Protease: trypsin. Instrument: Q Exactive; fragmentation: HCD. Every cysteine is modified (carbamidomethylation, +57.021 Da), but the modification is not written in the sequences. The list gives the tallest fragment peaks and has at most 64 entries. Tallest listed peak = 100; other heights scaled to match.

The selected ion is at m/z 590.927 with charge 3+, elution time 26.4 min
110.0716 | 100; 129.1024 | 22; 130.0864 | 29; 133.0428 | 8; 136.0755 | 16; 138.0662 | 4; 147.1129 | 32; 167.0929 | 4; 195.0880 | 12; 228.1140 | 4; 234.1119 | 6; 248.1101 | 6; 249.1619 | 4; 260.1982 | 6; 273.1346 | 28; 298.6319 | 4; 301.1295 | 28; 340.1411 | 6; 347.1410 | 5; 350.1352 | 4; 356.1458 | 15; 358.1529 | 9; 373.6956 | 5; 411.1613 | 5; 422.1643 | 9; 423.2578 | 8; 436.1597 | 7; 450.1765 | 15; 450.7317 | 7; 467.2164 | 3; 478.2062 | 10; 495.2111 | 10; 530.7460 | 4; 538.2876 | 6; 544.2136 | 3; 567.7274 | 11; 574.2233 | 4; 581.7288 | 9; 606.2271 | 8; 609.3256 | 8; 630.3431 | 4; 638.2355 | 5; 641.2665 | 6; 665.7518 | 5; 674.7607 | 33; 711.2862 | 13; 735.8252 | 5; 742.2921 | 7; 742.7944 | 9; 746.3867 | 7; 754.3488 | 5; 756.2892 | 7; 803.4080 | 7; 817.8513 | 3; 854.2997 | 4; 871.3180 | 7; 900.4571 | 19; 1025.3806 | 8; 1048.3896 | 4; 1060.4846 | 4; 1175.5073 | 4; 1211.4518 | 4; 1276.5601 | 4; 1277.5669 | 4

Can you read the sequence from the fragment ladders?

The 3+ precursor ion, m/z 590.927, has neutral mass 1769.759 Da.

Starting from water plus a proton (19.018), the y series reads from the C-terminus:
y1 147.1129: +128.0951 = K
y2 260.1982: +113.0853 = L/I
y3 423.2578: +163.0596 = Y
y4 538.2876: +115.0298 = D
y5 609.3256: +71.0380 = A
y6 746.3867: +137.0611 = H
y7 803.4080: +57.0213 = G
y8 900.4571: +97.0491 = P
y9 1060.4846: +160.0275 = C(+57.02)
y10 1175.5073: +115.0227 = D
y11 1276.5601: +101.0528 = T
Last y -> MH+ (whole peptide): 494.21 = an unassigned stretch

b series, read from the N-terminus, beginning at a proton (1.007):
b2 301.1295: +300.1222 = possibly H + Y, or N + W (order not shown)
b3 358.1529: +57.0234 = G
b4 495.2111: +137.0582 = H
b6 711.2862: +216.0751 = possibly D + T, or E + S (order not shown)
b7 871.3180: +160.0318 = C(+57.02)
b9 1025.3806: +154.0626 = possibly G + P (order not shown)

These steps get as far as <gap 300.1222>GHTDCPGHADYLK, leaving the gaps open. Any L could be I.

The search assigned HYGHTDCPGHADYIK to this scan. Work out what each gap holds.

Gap 300.1222 -> HY (300.122)
Whole peptide: calculated 1769.758 Da, measured 1769.759.

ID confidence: high, 99%
Interpreted peaks: 110.0716 immonium H; 129.1024 y1-H2O; 130.0864 y1-NH3; 133.0428 immonium C(cam); 136.0755 immonium Y; 147.1129 y1; 167.0929 internal-GH-CO; 195.0880 internal-GH; 248.1101 b4++; 260.1982 y2; 273.1346 a2; 298.6319 b5++; 301.1295 b2; 340.1411 b3-H2O; 347.1410 b6-H2O++; 350.1352 internal-ADY; 356.1458 b6++; 358.1529 b3; 373.6956 y6++; 411.1613 internal-GHTD; 423.2578 y3; 436.1597 b7++; 450.7317 y8++; 467.2164 a4; 478.2062 internal-PGHAD; 495.2111 b4; 530.7460 y9++; 538.2876 y4; 581.7288 b10++; 609.3256 y5; 641.2665 internal-PGHADY; 665.7518 b12-H2O++; 674.7607 b12++; 711.2862 b6; 735.8252 y13++; 746.3867 y6; 756.2892 b13++; 803.4080 y7; 871.3180 b7; 900.4571 y8; 1025.3806 b9; 1060.4846 y9; 1175.5073 y10; 1276.5601 y11; 1277.5669 y11 isotope